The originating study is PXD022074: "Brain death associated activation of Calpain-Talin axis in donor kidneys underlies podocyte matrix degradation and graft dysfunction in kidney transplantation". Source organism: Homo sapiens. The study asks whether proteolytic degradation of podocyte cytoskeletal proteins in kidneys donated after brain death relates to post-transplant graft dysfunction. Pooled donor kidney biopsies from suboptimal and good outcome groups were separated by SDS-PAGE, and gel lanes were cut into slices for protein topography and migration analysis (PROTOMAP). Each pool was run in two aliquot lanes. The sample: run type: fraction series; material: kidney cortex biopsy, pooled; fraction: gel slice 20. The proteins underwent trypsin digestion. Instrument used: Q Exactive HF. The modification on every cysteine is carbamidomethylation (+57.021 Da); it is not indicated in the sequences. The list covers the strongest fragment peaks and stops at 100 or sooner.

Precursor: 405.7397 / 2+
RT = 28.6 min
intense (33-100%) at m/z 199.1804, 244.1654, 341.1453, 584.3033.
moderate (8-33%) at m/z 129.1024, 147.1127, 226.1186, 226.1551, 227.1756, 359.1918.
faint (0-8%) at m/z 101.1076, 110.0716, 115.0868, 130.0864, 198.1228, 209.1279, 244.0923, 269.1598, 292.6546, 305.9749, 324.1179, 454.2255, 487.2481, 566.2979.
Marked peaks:
147.1127  y1 +K
244.1654  y2 +P
359.1918  y3 +D
487.2481  y4 +Q
584.3033  y5 +P
292.6546  y5++
227.1756  b2 +LL
129.1024  y1-H2O
130.0864  y1-NH3
226.1551  y2-H2O
566.2979  y5-H2O
199.1804  a2
198.1228  int. PQ-CO
226.1186  int. PQ
244.0923  int. QD
341.1453  int. PQD
101.1076  immonium K
Hits:
1) LLPQDPK - 99%
Modifications: none; Chemical formula: C37H63N9O11; Calculated monoisotopic mass: 809.4647 Da; Bond coverage: 5 of 6; Protein match: Maleylacetoacetate isomerase (GSTZ1, O43708); Observed mass: 809.465 Da; Order not shown by the fragments: none